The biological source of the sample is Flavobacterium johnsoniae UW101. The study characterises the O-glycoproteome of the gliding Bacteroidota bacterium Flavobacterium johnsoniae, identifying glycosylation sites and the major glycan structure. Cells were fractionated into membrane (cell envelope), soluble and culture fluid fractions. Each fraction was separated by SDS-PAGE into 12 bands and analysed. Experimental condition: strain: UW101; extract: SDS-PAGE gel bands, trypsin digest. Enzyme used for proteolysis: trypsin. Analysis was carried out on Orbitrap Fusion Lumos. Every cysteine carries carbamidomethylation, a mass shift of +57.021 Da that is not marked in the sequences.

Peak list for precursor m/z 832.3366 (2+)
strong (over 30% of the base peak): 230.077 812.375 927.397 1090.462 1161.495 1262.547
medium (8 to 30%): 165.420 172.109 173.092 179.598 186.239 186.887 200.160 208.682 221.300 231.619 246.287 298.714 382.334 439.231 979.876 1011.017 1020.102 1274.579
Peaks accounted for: 439.231 is y3 | 812.375 is y6 | 927.397 is y7 | 1090.462 is y8 | 1161.495 is y9 | 1262.547 is y10 | 230.077 is b2 | 173.092 is internal TA
Plausible peptides:
* DNGDTAYDNCVYTR [high, 99%]
Chemical formula: C67H98N20O28S; Theoretical neutral mass: 1662.6580 Da; Intensity explained: 57%; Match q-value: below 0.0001; Species: Flavobacterium johnsoniae; Order not fixed by the main ion series: D1-N2, G3-D4, N9-V11, Y12-R14